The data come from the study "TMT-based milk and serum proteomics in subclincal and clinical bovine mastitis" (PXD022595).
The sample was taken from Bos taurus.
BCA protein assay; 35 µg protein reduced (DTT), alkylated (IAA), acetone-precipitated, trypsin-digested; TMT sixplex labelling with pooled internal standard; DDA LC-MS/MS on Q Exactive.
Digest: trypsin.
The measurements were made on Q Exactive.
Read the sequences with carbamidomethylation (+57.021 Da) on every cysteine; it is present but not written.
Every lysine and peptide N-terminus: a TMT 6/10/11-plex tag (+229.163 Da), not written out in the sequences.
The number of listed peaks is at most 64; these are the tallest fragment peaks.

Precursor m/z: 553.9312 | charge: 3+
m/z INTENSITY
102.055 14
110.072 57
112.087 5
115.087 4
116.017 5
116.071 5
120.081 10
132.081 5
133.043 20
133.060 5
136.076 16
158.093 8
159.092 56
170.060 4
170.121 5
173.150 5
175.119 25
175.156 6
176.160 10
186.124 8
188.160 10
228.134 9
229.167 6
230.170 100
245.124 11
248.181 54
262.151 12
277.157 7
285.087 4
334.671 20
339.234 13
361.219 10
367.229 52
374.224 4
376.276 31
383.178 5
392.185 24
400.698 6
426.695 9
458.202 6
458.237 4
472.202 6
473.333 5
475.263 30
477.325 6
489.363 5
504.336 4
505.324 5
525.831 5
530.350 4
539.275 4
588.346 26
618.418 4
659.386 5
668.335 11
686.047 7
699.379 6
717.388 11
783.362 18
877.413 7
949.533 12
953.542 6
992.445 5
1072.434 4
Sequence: HWDDCELNVSR, probability 99%
Modifications: only the fixed ones | Elemental formula: C67[13C]4H107N20[15N]O23S | Theoretical neutral mass: 1658.7674 Da | Mass error: +2.6 ppm | Neutral mass: 1658.772 Da
Ion assignments: 230.170 = whole tag, 110.072 = imm(H), 159.092 = imm(W), 367.229 = b1, 475.263 = y4, 588.346 = y5, 175.119 = y1, 392.185 = b4 2+, 133.043 = imm(C(cam)), 334.671 = b3 2+, 783.362 = b4, 102.055 = imm(E), 339.234 = a1, 262.151 = y2, 245.124 = y2-NH3, 717.388 = y6, 668.335 = b3, 361.219 = y3, 228.134 = LN internal, 158.093 = y1-NH3, 277.157 = b2 2+, 877.413 = y7, 699.379 = y6-H2O, 472.202 = b5 2+, 112.087 = imm(R-NH3), 383.178 = b4-H2O 2+, 992.445 = y8, 458.237 = y4-NH3, 1072.434 = b6